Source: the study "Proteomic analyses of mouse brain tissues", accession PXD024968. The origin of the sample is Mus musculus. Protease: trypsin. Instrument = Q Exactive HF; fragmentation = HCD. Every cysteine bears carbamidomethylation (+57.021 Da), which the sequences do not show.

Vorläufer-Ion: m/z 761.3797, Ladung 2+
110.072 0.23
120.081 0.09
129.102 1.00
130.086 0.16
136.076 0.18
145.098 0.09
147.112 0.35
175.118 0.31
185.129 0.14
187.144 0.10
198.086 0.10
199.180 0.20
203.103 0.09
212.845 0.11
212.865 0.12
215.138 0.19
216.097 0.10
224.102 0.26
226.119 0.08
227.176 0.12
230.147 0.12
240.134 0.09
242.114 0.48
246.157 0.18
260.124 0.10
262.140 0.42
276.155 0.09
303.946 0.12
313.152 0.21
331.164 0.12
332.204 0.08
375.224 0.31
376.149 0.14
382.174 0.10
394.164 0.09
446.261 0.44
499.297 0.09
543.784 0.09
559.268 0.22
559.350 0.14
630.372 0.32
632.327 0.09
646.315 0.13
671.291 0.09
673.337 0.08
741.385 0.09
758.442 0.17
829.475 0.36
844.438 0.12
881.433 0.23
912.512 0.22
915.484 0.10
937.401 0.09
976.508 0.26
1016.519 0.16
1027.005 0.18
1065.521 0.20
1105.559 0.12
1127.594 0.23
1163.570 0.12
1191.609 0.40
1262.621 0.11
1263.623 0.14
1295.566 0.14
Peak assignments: y1 +K 147.11 | y2 +D 262.14 | y3 +L 375.22 | y4 +A 446.26 | y5 +L 559.35 | y6 +A 630.37 | y7 +Q 758.44 | y8 +A 829.48 | y9 +M(ox) 976.51 | y11 +SQ 1191.61 | y12 +A 1262.62 | b3 +GTT 260.12 | b4 +A 331.16 | y1-18 129.10 | y1-17 130.09 | y9-64 912.51 | y10-18(2+) 543.78 | y13-18(2+) 673.34 | b3-18 242.11 | b4-18 313.15 | y12 isotope 1263.62
Top candidate: GTTASQM(ox)AQALALDK, firm
Modified residues: oxidation on M7
Chemical formula: C62H108N18O24S
Theoretical neutral mass: 1520.7505 Da
Mass error: -3.7 ppm
Matched intensity: 50%
Bonds covered: 11 of 14
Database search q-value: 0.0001
Precursor neutral mass: 1520.745 Da
Stretches of unproven order: G1-T3, S5-Q6
Further peaks fit a co-eluting peptide: ILDDPSPPQPGEEK, charge 2, m/z 761.38; its peaks: b2 227.18 | y2 276.16 | y5 559.27 | y8 881.43 | y10 1065.52 | y12 1295.57